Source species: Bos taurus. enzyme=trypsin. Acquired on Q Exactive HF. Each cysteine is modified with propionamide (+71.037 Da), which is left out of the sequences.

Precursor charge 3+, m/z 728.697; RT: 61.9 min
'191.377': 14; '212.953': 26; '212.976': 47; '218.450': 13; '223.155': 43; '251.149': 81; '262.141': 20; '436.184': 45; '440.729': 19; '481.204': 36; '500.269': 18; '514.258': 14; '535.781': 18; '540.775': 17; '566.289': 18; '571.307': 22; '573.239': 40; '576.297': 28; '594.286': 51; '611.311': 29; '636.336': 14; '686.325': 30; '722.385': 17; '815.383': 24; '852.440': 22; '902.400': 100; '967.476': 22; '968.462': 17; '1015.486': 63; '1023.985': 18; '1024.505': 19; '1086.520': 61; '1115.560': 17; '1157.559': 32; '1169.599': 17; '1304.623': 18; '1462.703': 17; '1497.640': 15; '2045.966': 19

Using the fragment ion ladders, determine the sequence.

Precursor m/z 728.697 at 3+ works out to 2183.069 Da neutral mass.

For the y series, read from the C-terminus and start from water plus a proton (19.018):
y2 262.141: +243.123 = a gap that could be D + K, or R + S
y3 436.184: +174.043 = C(+71.04)
y4 573.239: +137.055 = H
y5 686.325: +113.086 = L/I
y6 815.383: +129.058 = E
y7 902.400: +87.017 = S
y8 1015.486: +113.086 = L/I
y9 1086.520: +71.034 = A
y10 1157.559: +71.039 = A
y11 1304.623: +147.064 = F
y13 1462.703: +158.080 = a gap that could be A + S, or G + T
From the last y ion to the intact peptide (MH+): 721.37 = a gap (residues unknown)

b series, N-terminal residue first, counted from a proton (1.007):
b2 251.149: +250.142 = a gap that could be H + L/I
b4 481.204: +230.055 = a mass that would fit D + D
b5 594.286: +113.082 = L/I
b6 722.385: +128.099 = K
b? 1169.599: +447.214 = a gap (residues unknown)

Putting the steps together: [250.142 Da][230.055 Da]LK[158.080 Da]FAALSELHC[243.123 Da]. This is not a full sequence. I and L are not distinguished.

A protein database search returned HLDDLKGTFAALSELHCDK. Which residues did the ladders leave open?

250.142 Da is HL, whose residues add up to 250.143.
230.055 Da is DD, whose residues add up to 230.054.
158.080 Da is GT, whose residues add up to 158.069.
243.123 Da is DK, whose residues add up to 243.122.
Whole peptide: calculated 2183.068 Da, measured 2183.069.

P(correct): 0.99
Peak assignments:
- y2, 262.141
- y3, 436.184
- y4, 573.239
- y5, 686.325
- y6, 815.383
- y7, 902.400
- y8, 1015.486
- y9, 1086.520
- y10, 1157.559
- y11, 1304.623
- y13, 1462.703
- y15²⁺, 852.440
- y17²⁺, 967.476
- b2, 251.149
- b4, 481.204
- b5, 594.286
- b6, 722.385
- b8²⁺, 440.729
- b9²⁺, 514.258
- b11, 1169.599
- b10-H2O²⁺, 540.775
- b11-H2O²⁺, 576.297
- a2, 223.155
- a5, 566.289